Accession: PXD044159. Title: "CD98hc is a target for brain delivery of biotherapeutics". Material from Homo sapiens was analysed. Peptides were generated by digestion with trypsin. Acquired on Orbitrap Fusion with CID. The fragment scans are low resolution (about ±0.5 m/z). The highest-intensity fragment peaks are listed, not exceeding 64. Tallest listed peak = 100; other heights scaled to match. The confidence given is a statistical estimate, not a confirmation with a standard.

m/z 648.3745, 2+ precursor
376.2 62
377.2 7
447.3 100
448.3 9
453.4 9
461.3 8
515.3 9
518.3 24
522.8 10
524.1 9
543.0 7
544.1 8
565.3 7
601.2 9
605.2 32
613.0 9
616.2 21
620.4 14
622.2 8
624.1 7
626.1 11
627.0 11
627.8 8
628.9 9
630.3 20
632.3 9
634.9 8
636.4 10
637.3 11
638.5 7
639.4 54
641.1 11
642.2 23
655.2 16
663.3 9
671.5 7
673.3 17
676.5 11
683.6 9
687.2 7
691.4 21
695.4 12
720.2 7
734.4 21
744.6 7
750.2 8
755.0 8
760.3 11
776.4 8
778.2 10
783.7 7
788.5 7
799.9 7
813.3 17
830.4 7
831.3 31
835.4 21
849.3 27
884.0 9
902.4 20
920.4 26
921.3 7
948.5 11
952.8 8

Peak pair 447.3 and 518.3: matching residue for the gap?
Spacing 71.0 -> alanine (A), residue mass 71.0.

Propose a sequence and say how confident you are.
FTVLTESAAK(+229.16) (confidence 99%)

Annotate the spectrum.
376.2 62 y1
377.2 7 y1 13C
447.3 100 y2
448.3 9 y2 13C
453.4 9 n/a
461.3 8 b4
515.3 9 n/a
518.3 24 y3
522.8 10 n/a
524.1 9 n/a
543.0 7 n/a
544.1 8 n/a
565.3 7 n/a
601.2 9 n/a
605.2 32 y4
613.0 9 n/a
616.2 21 n/a
620.4 14 n/a
622.2 8 n/a
624.1 7 n/a
626.1 11 n/a
627.0 11 n/a
627.8 8 n/a
628.9 9 n/a
630.3 20 n/a
632.3 9 n/a
634.9 8 n/a
636.4 10 n/a
637.3 11 n/a
638.5 7 n/a
639.4 54 p-18(2+)
641.1 11 n/a
642.2 23 n/a
655.2 16 n/a
663.3 9 n/a
671.5 7 n/a
673.3 17 b6-18
676.5 11 n/a
683.6 9 n/a
687.2 7 n/a
691.4 21 b6
695.4 12 n/a
720.2 7 n/a
734.4 21 y5
744.6 7 n/a
750.2 8 n/a
755.0 8 n/a
760.3 11 b7-18
776.4 8 n/a
778.2 10 b7
783.7 7 n/a
788.5 7 n/a
799.9 7 n/a
813.3 17 n/a
830.4 7 n/a
831.3 31 b8-18
835.4 21 y6
849.3 27 b8
884.0 9 n/a
902.4 20 b9-18
920.4 26 b9
921.3 7 b9 13C
948.5 11 y7
952.8 8 n/a